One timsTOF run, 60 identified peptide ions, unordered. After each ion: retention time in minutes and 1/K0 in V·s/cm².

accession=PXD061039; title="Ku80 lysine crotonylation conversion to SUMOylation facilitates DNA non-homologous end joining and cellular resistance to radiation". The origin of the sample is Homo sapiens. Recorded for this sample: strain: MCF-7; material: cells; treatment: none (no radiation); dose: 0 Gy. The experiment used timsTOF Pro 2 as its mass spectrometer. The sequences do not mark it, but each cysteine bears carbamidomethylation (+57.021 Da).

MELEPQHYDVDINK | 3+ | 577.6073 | 31.4 min | 0.849
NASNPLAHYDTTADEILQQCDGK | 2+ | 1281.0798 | 47.7 min | 1.304
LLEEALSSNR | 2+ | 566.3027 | 22.3 min | 0.899
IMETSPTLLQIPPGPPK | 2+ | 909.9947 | 57.3 min | 1.125
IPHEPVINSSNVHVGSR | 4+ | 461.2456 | 17.0 min | 0.813
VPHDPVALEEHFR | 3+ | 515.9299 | 24.7 min | 0.842
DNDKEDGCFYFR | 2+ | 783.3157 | 24.2 min | 1.028
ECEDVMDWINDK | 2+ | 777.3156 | 52.6 min | 1.023
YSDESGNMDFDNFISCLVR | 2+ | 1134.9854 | 81.1 min | 1.208
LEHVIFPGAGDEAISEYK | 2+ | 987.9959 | 44.0 min | 1.183
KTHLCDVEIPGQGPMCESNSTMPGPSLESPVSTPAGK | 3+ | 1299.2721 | 48.0 min | 1.124
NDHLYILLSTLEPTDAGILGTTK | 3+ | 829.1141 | 78.6 min | 0.976
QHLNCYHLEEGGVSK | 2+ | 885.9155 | 8.8 min | 1.088
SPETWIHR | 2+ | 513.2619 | 10.9 min | 0.830
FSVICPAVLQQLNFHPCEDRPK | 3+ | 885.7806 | 63.5 min | 1.065
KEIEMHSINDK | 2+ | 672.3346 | 5.8 min | 0.954
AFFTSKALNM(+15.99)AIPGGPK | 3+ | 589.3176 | 39.0 min | 0.910
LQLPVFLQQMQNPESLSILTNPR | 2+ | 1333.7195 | 84.6 min | 1.349
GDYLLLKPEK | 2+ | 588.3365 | 24.0 min | 0.940
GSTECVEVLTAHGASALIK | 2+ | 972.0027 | 42.3 min | 1.186
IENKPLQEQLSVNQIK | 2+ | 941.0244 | 28.6 min | 1.154
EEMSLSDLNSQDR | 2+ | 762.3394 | 28.1 min | 1.019
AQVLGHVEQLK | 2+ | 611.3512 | 14.6 min | 0.980
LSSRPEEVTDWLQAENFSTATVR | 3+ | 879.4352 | 60.4 min | 0.974
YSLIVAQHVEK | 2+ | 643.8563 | 19.6 min | 1.024
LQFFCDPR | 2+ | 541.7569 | 35.8 min | 0.883
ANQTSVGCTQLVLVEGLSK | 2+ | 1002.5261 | 53.7 min | 1.205
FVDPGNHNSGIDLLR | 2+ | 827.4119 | 36.0 min | 1.082
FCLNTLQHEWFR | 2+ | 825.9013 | 55.2 min | 1.087
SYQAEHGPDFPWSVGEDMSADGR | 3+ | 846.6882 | 51.0 min | 0.951
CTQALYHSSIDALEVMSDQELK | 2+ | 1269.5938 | 60.2 min | 1.327
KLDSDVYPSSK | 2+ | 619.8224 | 7.4 min | 0.943
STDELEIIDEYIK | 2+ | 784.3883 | 70.1 min | 1.032
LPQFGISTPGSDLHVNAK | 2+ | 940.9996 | 43.8 min | 1.154
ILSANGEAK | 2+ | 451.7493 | 4.6 min | 0.857
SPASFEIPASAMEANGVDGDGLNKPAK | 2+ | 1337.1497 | 48.2 min | 1.333
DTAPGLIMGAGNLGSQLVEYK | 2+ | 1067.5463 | 72.0 min | 1.222
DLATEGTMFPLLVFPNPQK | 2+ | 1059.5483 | 85.1 min | 1.225
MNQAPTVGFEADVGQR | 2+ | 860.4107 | 32.8 min | 1.079
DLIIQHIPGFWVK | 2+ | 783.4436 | 76.3 min | 1.065
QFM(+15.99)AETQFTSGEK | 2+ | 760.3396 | 19.9 min | 1.038
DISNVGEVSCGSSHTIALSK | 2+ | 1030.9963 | 29.9 min | 1.312
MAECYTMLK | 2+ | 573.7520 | 22.9 min | 0.900
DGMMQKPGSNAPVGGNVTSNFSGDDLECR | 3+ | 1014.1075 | 39.8 min | 1.024
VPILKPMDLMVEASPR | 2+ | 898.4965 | 59.3 min | 1.141
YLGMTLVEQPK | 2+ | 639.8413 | 40.3 min | 0.990
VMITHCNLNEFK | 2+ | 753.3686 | 23.6 min | 1.055
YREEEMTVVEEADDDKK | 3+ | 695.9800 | 15.5 min | 0.966
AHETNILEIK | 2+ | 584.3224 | 17.6 min | 0.946
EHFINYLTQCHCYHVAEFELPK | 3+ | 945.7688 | 52.0 min | 1.023
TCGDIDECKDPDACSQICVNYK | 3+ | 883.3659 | 25.7 min | 0.974
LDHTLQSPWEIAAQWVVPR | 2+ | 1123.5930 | 79.9 min | 1.251
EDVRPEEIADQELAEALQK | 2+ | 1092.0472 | 58.1 min | 1.254
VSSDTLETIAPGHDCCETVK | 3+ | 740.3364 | 26.3 min | 0.908
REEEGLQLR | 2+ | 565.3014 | 7.6 min | 0.890
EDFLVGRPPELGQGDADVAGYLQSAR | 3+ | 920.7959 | 64.0 min | 0.997
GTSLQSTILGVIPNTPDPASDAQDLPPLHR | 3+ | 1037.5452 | 75.0 min | 1.082
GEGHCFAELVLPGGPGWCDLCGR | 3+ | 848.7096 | 66.6 min | 0.949
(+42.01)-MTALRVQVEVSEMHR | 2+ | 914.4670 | 35.3 min | 1.141
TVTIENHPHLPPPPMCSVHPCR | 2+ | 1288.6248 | 27.1 min | 1.307